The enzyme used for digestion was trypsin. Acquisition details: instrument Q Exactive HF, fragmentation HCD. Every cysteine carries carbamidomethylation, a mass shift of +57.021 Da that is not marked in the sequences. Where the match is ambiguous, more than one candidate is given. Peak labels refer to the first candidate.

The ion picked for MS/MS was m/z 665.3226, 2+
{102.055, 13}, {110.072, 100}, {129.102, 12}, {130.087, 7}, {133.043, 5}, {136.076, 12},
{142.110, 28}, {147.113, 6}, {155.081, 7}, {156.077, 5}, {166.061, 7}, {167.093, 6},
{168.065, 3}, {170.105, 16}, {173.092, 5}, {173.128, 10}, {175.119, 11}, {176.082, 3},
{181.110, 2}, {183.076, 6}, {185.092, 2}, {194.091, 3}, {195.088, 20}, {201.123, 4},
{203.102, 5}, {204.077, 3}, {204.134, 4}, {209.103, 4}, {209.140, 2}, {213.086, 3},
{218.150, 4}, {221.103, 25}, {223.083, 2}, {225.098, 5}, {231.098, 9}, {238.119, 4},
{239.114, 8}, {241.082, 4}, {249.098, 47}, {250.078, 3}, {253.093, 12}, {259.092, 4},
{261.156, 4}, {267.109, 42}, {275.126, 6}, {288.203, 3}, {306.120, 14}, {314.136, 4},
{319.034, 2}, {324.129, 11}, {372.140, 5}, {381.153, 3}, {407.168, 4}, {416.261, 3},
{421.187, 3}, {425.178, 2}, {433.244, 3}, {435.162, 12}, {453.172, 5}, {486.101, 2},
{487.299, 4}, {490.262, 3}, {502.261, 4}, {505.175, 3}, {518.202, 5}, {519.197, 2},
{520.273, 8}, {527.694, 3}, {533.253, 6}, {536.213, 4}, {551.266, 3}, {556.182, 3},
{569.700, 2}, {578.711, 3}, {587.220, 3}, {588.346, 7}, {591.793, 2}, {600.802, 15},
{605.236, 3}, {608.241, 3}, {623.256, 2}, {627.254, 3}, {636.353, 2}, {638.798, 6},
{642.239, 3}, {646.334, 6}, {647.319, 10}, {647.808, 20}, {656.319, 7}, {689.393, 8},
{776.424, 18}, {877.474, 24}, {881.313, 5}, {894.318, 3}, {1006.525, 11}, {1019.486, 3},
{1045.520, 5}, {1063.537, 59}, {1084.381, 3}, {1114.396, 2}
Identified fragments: 175.119 [y1 +R]; 288.203 [y2 +I]; 416.261 [y3 +Q]; 487.299 [y4 +A]; 588.346 [y5 +T]; 689.393 [y6 +T]; 776.424 [y7 +S]; 877.474 [y8 +T]; 1006.525 [y9 +E]; 1063.537 [y10 +G]; 600.802 [y11^2 +H]; 267.109 [b2 +EH]; 324.129 [b3 +G]; 453.172 [b4 +E]; 1045.520 [y10-H2O]; 591.793 [y11-H2O^2]; 249.098 [b2-H2O]; 306.120 [b3-H2O]; 435.162 [b4-H2O]; 536.213 [b5-H2O]; 102.055 [a1]; 239.114 [a2]; 425.178 [a4]; 656.319 [p-H2O^2]; 155.081 [internal TA-H2O]; 167.093 [internal HG-CO]; 173.092 [internal TA]; 185.092 [internal TT-H2O]; 195.088 [internal HG]; 203.102 [internal TT]; 213.086 [internal ET-H2O]; 231.098 [internal ET]; 110.072 [imm. H]
Candidate: EHGETSTTAQIR [0.99]
Mods: none | Elemental formula: C53H88N18O22 | Calculated monoisotopic mass: 1328.6321 Da | Bond coverage: 11 of 11 | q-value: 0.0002 | Precursor neutral mass: 1328.631 Da | Residues whose order the peaks leave open: none